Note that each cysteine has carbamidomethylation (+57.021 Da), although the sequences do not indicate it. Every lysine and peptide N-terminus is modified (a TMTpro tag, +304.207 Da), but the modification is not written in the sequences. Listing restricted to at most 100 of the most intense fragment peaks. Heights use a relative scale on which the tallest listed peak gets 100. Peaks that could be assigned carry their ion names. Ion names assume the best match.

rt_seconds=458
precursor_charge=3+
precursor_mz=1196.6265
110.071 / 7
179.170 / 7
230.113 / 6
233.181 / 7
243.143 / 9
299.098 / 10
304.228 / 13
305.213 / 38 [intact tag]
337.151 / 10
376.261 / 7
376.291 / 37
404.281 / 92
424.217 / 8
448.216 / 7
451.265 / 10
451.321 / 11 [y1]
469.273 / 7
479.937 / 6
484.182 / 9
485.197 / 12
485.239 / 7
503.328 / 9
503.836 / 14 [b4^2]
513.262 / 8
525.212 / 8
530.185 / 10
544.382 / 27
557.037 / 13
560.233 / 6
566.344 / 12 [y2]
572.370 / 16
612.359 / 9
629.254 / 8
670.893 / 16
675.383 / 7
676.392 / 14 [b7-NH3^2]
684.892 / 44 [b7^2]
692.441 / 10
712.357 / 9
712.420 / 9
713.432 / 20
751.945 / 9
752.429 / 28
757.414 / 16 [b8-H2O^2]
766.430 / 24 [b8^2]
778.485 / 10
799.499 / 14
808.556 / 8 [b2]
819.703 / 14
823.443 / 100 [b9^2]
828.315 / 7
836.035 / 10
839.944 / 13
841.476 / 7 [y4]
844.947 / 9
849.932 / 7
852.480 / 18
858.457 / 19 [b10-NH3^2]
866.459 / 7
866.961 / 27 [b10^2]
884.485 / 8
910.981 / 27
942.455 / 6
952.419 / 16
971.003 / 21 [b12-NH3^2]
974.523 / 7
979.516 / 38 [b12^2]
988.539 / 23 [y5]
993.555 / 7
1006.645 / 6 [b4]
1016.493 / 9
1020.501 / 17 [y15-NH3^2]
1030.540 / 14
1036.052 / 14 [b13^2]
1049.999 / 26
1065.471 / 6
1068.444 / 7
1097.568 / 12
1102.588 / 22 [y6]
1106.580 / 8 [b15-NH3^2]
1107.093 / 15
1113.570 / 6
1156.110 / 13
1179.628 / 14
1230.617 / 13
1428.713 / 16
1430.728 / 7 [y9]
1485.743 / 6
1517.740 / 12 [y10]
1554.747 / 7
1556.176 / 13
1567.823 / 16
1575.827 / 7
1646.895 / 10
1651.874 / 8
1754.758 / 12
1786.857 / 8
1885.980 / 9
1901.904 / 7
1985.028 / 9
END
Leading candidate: AKPTCTTYNSPQLSAQENFQFDK [99%]
Elemental formula: C140[13C]21H250N34[15N]6O49S
Error: +0.8 ppm
Matched intensity: 35%
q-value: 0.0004
From protein: MTOR-associated protein MEAK7 (MEAK7, Q6P9B6)
Location: 383-405
Organism: Homo sapiens

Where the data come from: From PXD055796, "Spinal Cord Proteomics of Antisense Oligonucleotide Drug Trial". The origin of the sample is Homo sapiens. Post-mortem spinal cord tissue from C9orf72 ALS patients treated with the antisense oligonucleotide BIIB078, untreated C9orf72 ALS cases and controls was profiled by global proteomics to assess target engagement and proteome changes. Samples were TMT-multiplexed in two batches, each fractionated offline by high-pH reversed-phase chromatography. Experimental condition: run type: fraction series; material: spinal cord tissue; extract: high-pH reversed-phase peptide fraction; fraction: 05. For digestion, trypsin was used. Instrument and fragmentation method: Orbitrap Astral, HCD.